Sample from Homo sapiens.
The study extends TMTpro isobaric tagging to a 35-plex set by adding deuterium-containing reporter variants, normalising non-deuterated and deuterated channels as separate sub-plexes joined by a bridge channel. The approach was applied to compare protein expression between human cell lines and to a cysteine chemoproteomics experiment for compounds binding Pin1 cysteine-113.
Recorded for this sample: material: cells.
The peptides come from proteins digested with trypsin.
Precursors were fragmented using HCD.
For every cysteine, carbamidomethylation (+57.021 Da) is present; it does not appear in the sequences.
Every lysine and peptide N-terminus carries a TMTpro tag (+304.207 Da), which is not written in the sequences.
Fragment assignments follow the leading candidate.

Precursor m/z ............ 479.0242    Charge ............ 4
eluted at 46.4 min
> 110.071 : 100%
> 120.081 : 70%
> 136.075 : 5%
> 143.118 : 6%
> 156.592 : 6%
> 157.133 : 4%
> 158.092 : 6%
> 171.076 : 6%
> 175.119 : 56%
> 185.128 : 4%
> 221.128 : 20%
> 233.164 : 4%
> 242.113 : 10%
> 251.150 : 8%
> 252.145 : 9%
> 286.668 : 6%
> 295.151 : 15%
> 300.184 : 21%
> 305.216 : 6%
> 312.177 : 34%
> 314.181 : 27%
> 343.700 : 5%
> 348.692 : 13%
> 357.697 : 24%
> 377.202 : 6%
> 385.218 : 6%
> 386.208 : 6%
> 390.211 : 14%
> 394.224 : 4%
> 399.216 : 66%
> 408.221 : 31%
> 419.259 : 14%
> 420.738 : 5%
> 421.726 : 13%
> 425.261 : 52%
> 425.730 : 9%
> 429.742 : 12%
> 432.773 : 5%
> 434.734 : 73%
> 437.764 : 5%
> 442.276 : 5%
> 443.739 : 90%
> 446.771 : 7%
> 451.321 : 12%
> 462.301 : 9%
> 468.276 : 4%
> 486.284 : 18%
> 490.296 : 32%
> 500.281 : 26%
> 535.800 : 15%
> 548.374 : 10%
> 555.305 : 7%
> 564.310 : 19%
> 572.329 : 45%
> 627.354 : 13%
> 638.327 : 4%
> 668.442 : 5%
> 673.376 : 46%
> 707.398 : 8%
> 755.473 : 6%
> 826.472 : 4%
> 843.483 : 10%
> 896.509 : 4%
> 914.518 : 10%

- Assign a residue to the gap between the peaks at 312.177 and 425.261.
  The gap comes to 113.084. The residue that fits is leucine or isoleucine (L/I), residue mass 113.084.

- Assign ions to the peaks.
  y1+: 175.119
y2+: 312.177
y2++: 156.592
y3+: 425.261
y4+: 572.329
y4++: 286.668
y5+: 673.376
y7+: 843.483
y8+: 914.518
b1+: 419.259
b2+: 490.296
b3+: 627.354
b3++: 314.181
b4++: 357.697
b5++: 408.221
b6++: 443.739
b7++: 500.281
b8++: 535.800
b9++: 564.310
y1-NH3+: 158.092
y2-NH3+: 295.151
y4-NH3+: 555.305
y6-NH3++: 385.218
y8-H2O+: 896.509
b4-H2O++: 348.692
b5-H2O++: 399.216
b6-H2O++: 434.734
a2+: 462.301
internal AI-CO: 157.133
internal AI: 185.128
internal LH: 251.150
immonium H: 110.071
immonium F: 120.081
tag ion: 305.216

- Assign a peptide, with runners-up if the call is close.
  NAHSTAIAGLTFLHR
Est. probability: 99%